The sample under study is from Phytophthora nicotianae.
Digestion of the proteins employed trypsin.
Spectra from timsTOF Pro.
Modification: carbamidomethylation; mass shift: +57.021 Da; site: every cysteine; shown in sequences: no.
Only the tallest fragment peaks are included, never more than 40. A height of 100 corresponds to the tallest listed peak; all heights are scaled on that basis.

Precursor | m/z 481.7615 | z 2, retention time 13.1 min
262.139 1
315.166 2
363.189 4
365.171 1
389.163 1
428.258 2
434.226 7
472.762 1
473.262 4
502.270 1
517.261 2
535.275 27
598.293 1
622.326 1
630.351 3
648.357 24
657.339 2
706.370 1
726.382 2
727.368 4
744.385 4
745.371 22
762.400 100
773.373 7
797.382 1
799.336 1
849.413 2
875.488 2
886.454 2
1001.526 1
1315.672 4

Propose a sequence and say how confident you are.
SLNLTATDK
Confidence: 99%

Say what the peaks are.
262.14 -> y2, 315.17 -> b3, 363.19 -> y3, 428.26 -> b4, 434.23 -> y4, 472.76 -> precursor-H2O^2+, 517.26 -> y5-H2O, 535.28 -> y5, 630.35 -> y6-H2O, 648.36 -> y6, 744.39 -> y7-H2O, 745.37 -> y7-NH3, 762.40 -> y7, 875.49 -> y8

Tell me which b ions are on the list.
b3 and b4.